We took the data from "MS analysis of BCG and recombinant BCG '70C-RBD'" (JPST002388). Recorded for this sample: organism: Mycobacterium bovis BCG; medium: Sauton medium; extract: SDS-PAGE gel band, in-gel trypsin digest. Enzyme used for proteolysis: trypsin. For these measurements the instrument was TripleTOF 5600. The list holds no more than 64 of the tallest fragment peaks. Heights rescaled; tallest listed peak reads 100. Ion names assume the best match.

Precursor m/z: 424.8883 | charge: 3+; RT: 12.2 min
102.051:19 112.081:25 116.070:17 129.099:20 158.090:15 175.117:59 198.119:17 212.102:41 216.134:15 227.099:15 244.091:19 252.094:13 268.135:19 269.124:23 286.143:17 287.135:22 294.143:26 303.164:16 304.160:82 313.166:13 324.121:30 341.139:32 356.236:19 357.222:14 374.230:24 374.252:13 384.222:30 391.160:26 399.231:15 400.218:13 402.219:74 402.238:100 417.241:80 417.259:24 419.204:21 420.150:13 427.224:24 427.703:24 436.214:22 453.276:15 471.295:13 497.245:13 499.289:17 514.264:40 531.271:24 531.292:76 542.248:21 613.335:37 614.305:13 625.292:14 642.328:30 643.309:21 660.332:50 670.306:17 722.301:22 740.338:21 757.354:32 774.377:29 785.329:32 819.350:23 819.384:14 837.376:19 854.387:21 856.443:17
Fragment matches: 175.117 y1 +R, 304.160 y2 +E, 417.241 y3 +I, 531.292 y4 +N, 660.332 y5 +E, 774.377 y6 +N, 436.214 y7 2+ +P, 216.134 b2 +KS, 303.164 b3 +S, 402.238 b4 +V, 499.289 b5 +P, 613.335 b6 +N, 158.090 y1-NH3, 287.135 y2-NH3, 399.231 y3-H2O, 400.218 y3-NH3, 514.264 y4-NH3, 642.328 y5-H2O, 643.309 y5-NH3, 757.354 y6-NH3, 854.387 y7-NH3, 427.703 y7-NH3 2+, 286.143 b3-NH3, 384.222 b4-H2O, 471.295 a5, 212.102 internal-PN, 244.091 internal-NE
Leading candidate: KSSVPNENIER
Conf.: confident, 99%
Alternative assignments: none close
Modifications: none | Mass error: -3.1 ppm | Neutral mass: 1271.643 Da | Residues whose order the peaks leave open: K1-S2